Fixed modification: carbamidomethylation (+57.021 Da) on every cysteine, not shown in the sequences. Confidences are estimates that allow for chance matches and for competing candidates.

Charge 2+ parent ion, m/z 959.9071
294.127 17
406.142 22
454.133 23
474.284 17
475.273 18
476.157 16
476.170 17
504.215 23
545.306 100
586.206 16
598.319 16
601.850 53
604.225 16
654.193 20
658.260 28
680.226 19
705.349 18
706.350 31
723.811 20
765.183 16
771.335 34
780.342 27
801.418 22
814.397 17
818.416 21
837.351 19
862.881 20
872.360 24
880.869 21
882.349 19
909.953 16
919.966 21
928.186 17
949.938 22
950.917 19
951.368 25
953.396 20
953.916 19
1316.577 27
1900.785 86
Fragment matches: y4+ 474.284, y5+ 545.306, y6+ 705.349, y7+ 818.416, y14++ 837.351, y15++ 880.869, b5+ 476.157, b6+ 604.225, y7-NH3+ 801.418, y13-NH3++ 771.335, y15-NH3++ 872.360, b6-H2O+ 586.206, p-H2O++ 950.917
Plausible peptides:
1. ASSDDQYSSCLCANGRK	very high
PTMs: only the fixed ones
Calculated monoisotopic mass: 1917.7945 Da
Error: +2.7 ppm
Intensity explained: 34%
Bonds covered: 8 of 16
Observed mass: 1917.800 Da
Stretches of unproven order: A1-S2, Y7-C10, N14-K17

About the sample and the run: The sample: extract: PBS wash with protease inhibitors. Cleavage enzyme: trypsin. MS/MS acquired on timsTOF Pro.